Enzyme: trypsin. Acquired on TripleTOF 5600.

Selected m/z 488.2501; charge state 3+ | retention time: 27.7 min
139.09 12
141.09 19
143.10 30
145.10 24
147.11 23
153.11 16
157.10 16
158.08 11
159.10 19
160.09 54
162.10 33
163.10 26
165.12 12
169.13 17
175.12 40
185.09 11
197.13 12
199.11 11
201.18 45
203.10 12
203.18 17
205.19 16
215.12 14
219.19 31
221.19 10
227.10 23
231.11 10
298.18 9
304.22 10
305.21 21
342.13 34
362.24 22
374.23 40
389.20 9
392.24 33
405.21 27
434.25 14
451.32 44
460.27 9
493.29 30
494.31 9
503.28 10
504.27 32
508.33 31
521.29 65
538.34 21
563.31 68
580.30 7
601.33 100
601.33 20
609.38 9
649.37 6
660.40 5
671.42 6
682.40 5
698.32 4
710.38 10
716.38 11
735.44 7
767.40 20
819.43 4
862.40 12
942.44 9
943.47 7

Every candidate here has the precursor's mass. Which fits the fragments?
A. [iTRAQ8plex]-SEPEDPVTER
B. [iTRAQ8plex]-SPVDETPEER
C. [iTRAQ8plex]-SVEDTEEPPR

Select A ([iTRAQ8plex]-SEPEDPVTER). A count of matched b and y ions gives 8 for A, 2 for B and 2 for C.

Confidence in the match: very high, 99%
Annotation:
175.12 → y1
298.18 → internal PVT
392.24 → b1
405.21 → y3
493.29 → a2
503.28 → b2-H2O
504.27 → y4
521.29 → b2
601.33 → y5
862.40 → b5
942.44 → y8